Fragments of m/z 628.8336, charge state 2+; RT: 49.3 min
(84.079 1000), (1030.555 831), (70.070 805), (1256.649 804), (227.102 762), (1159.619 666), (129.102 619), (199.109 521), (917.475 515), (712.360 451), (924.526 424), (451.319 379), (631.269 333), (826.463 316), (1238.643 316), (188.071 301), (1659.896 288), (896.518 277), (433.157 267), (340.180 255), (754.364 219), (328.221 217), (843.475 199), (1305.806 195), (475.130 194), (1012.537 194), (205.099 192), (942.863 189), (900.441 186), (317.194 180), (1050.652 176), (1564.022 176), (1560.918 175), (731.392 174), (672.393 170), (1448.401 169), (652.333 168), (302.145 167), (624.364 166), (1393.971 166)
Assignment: PEISERIVQW, probability 0.99
Explained intensity: 37%
Interpreted peaks:
mz,ion
199.109,a2
205.099,y1
227.102,b2
340.180,b3
712.360,b6
896.518,a8
900.441,y7-NH3
917.475,y7
924.526,b8
1030.555,y8
1159.619,y9

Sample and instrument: The sample was sourced from Homo sapiens. Recorded for this sample: strain: LCL 721.220; material: B-lymphoblast cell line; genotype: HLA-B*44:02 with tapasin; extract: MHC class I immunoaffinity purified peptides, acid eluted; fraction: 2. Prep note: protease digestion skipped. What were the spectra measured on? TripleTOF 5600.